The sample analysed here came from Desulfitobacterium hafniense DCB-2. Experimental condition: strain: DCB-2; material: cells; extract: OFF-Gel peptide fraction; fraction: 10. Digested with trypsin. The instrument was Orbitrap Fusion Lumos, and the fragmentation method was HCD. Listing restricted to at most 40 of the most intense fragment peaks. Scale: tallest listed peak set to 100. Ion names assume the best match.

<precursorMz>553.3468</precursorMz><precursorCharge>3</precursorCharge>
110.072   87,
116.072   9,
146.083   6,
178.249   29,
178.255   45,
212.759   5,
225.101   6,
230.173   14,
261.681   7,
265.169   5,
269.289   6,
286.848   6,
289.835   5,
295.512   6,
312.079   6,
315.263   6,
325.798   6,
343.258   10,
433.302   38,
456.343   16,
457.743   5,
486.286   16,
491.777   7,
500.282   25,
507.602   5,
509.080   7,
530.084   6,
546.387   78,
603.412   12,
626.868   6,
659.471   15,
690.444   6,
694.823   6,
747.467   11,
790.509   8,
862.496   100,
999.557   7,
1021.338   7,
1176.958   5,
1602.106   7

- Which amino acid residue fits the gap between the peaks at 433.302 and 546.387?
  The step is 113.085; leucine or isoleucine (L/I) has residue mass 113.084 and matches it.

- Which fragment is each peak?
  433.30  y2
546.39  y3
659.47  y4
343.26  b1
456.34  b2
603.41  b3
690.44  b4
747.47  b5
862.50  b6
999.56  b7
500.28  b7 2+
315.26  a1
110.07  imm H
230.17  intact tag

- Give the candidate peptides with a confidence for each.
  (tmt)-ILFSGDHILGK(tmt) - 99%

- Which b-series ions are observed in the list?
  b1, b2, b3, b4, b5, b6 and b7.

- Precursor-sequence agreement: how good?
  Expected m/z 553.3396; deviation +13.1 ppm.

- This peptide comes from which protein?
  Beta-lactamase domain protein (Dhaf_4704, B8FXU8), residues 180 to 190.